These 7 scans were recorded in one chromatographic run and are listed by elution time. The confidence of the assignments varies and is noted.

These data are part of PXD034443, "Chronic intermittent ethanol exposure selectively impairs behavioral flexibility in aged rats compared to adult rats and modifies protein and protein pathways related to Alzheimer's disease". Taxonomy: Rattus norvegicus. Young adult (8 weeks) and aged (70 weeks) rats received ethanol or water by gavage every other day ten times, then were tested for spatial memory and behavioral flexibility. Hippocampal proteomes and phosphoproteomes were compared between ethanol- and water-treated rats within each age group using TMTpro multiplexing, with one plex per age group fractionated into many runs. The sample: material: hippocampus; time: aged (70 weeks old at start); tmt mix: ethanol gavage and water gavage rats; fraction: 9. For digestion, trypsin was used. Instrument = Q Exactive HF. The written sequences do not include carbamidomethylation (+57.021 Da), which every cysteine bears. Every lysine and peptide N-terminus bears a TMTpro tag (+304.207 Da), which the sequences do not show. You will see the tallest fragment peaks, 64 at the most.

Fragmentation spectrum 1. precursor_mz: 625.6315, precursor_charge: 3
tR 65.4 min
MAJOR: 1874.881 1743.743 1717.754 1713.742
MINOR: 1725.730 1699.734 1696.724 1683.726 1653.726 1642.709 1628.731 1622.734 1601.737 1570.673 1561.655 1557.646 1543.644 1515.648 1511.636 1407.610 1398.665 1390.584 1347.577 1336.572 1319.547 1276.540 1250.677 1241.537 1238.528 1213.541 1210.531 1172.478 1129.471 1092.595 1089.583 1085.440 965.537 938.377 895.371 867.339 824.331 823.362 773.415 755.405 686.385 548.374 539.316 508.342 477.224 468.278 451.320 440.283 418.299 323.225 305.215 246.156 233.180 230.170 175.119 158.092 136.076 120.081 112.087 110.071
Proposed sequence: YAFSFAGAQEACAR and a sodium ion in place of a proton (+21.982 Da), position not fixed by the fragments
Confidence: 75%
Also possible: n/a
Assigned peaks: 175.119 y1; 246.156 y2; 477.224 y4; 1336.572 y12; 1407.610 y13; 468.278 b1; 539.316 b2; 686.385 b3; 773.415 b4; 1398.665 b10; 158.092 y1-NH3; 867.339 y8-NH3; 938.377 y9-NH3; 1085.440 y10-NH3; 1172.478 y11-NH3; 1319.547 y12-NH3; 1390.584 y13-NH3; 755.405 b4-H2O; 440.283 a1; 1874.881 parent; 112.087 imm R-NH3; 120.081 imm F; 136.076 imm Y; 305.215 intact tag

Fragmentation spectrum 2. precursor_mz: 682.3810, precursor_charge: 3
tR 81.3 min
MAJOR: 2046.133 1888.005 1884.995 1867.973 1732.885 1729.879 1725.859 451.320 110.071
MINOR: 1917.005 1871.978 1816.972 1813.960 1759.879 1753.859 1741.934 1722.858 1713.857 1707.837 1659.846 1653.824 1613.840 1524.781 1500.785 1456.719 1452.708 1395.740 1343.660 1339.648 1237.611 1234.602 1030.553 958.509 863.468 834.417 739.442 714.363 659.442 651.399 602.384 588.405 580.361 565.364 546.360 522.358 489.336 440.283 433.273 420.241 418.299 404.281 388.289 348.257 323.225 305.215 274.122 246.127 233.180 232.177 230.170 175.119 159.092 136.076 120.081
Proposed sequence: QIWQNLGLDEAK plus a sodium ion in place of a proton (+21.982 Da), site not determined
Confidence: 40%
Also possible: n/a
Assigned peaks: 451.320 y1; 522.358 y2; 651.399 y3; 958.509 y6; 433.273 b1; 546.360 b2; 159.092 imm W; 305.215 intact tag

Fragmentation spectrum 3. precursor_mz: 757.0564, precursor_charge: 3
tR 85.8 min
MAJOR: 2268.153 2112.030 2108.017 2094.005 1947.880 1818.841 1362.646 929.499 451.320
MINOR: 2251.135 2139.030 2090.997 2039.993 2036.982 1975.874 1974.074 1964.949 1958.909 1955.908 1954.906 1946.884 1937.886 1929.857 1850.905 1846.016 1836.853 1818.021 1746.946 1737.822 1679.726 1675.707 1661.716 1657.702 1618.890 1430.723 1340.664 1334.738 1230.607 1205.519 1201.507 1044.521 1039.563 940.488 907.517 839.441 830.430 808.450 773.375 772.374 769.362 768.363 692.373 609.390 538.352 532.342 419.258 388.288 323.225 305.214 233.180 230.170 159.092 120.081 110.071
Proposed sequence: NICFTVWDVGGQDK, carrying a sodium ion in place of a proton (+21.982 Da) at an undetermined site
Confidence: 90%
Also possible: n/a
Assigned peaks: 451.320 y1; 808.450 y5; 907.517 y6; 1044.521 y7; 1230.607 y8; 1430.723 y10; 1737.822 y12; 1850.905 y13; 419.258 b1; 532.342 b2; 692.373 b3; 839.441 b4; 940.488 b5; 1039.563 b6; 1362.646 b8; 1818.841 b13; 120.081 imm F; 159.092 imm W; 305.214 intact tag

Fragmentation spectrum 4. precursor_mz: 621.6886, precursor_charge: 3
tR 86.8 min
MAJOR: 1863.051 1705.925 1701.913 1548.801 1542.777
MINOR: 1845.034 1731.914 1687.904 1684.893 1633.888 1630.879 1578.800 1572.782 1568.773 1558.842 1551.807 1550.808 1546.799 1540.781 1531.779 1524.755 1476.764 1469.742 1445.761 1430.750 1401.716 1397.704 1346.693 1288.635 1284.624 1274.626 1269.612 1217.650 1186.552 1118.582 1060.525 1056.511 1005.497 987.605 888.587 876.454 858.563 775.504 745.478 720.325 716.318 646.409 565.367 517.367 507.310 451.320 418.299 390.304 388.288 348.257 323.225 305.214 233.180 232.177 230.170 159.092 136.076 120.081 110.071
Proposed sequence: no confident match

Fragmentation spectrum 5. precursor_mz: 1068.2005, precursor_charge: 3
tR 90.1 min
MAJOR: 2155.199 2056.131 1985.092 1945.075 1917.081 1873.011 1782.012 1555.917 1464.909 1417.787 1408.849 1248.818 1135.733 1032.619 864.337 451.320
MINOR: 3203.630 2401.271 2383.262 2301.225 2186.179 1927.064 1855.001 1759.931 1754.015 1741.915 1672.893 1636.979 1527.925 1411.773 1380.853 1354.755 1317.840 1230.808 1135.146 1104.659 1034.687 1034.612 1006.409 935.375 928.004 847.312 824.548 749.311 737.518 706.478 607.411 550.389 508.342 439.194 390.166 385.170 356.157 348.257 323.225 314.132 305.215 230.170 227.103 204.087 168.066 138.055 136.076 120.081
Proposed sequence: KSPLTICFPEYPGSNTYEDAAAY
Confidence: 99%
Also possible: n/a
Molecular formula: C133[13C]14H218N28[15N]4O45S | Error: -0.9 ppm | Share of listed intensity explained: 57% | Cleavages seen: 11 of 22
Assigned peaks: 737.518 b1; 824.548 b2; 1034.687 b4; 1135.733 b5; 1248.818 b6; 1408.849 b7; 1555.917 b8; 1782.012 b10; 1945.075 b11; 2186.179 b14; 2401.271 b16; 1230.808 b6-H2O; 1927.064 b11-H2O; 2383.262 b16-H2O; 1380.853 a7; 1527.925 a8; 1754.015 a10; 1917.081 a11; 227.103 int. PE; 356.157 int. PGSN; 390.166 int. PEY; 120.081 imm F; 136.076 imm Y; 305.215 intact tag

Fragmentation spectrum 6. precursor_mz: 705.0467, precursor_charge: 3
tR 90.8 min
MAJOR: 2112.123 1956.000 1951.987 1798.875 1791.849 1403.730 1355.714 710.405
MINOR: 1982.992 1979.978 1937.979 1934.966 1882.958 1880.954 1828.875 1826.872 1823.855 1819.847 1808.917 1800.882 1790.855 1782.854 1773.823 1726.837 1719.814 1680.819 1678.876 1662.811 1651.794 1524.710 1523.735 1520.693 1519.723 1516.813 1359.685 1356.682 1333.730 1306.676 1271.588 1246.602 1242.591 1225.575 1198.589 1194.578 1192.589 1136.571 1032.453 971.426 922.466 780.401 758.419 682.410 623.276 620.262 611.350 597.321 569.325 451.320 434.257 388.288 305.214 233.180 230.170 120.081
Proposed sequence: EYLPIGGLADFCK plus a sodium ion in place of a proton (+21.982 Da), site not determined
Confidence: 90%
Also possible: n/a
Assigned peaks: 451.320 y1; 611.350 y2; 758.419 y3; 1136.571 y7; 1306.676 y9; 1403.730 y10; 1516.813 y11; 434.257 b1; 597.321 b2; 710.405 b3; 1355.714 b10; 1662.811 b12; 569.325 a2; 682.410 a3; 120.081 imm F; 305.214 intact tag

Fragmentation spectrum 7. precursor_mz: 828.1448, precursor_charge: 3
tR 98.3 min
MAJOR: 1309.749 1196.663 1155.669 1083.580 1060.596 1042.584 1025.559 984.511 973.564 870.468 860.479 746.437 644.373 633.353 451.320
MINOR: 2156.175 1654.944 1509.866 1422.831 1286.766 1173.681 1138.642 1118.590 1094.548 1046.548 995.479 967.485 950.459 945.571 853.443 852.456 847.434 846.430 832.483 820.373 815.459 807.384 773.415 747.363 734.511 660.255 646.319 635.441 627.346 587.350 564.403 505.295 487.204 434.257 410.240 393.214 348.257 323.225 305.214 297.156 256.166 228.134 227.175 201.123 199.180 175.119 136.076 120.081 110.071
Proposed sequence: Q(deam)AQLNLSILLVNPEGPTLTR
Confidence: 99%
Also possible: n/a
Molecular formula: C104[13C]7H189N27[15N]2O34 | Error: -0.1 ppm | Share of listed intensity explained: 81% | Cleavages seen: 16 of 19
Assigned peaks: 175.119 y1; 587.350 y5; 644.373 y6; 773.415 y7; 870.468 y8; 984.511 y9; 1083.580 y10; 1196.663 y11; 1309.749 y12; 1422.831 y13; 1509.866 y14; 434.257 b1; 505.295 b2; 633.353 b3; 746.437 b4; 860.479 b5; 973.564 b6; 1060.596 b7; 1173.681 b8; 1286.766 b9; 627.346 y6-NH3; 852.456 y8-H2O; 853.443 y8-NH3; 967.485 y9-NH3; 1042.584 b7-H2O; 1155.669 b8-H2O; 832.483 a5; 945.571 a6; 199.180 int. IL-CO; 201.123 int. LS; 227.175 int. IL; 228.134 int. LN; 305.214 intact tag